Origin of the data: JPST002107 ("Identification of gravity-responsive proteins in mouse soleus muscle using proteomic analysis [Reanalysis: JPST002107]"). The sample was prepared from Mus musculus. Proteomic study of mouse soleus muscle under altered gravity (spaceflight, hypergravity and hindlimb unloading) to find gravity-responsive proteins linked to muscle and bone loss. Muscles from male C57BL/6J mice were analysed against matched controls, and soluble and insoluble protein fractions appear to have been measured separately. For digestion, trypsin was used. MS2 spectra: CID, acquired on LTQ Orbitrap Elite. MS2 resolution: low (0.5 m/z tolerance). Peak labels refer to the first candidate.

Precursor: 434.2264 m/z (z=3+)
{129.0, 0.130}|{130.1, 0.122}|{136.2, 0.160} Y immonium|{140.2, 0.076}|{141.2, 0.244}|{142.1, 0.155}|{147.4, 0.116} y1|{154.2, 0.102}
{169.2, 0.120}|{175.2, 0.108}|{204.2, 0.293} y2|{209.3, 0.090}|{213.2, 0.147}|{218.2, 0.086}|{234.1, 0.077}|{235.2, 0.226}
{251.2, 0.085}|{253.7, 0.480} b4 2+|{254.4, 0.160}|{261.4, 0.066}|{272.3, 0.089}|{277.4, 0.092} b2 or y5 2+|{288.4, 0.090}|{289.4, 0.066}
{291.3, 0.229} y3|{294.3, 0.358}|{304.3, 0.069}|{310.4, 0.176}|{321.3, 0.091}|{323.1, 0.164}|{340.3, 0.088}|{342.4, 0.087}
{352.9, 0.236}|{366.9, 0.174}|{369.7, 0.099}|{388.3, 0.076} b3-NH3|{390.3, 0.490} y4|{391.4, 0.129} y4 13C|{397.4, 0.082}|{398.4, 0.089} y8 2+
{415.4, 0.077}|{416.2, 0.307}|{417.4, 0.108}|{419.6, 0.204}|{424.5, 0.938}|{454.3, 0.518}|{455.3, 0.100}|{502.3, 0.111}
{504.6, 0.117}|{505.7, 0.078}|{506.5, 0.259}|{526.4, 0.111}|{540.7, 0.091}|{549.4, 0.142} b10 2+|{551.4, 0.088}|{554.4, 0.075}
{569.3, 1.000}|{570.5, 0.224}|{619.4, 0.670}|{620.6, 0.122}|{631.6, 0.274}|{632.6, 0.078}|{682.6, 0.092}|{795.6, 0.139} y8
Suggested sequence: EM[Oxidation]KTGGKYVSGK
Estimated confidence: 90%
Modified residues: oxidation on M2 | Calculated mass: 1299.6493 Da | Precursor mass error: +6.2 ppm | Matched intensity: 20% | Bonds covered: 5 of 11 | Source protein: BTB/POZ domain-containing protein 8 (Btbd8, D3YUB6) | Taxon: Mus musculus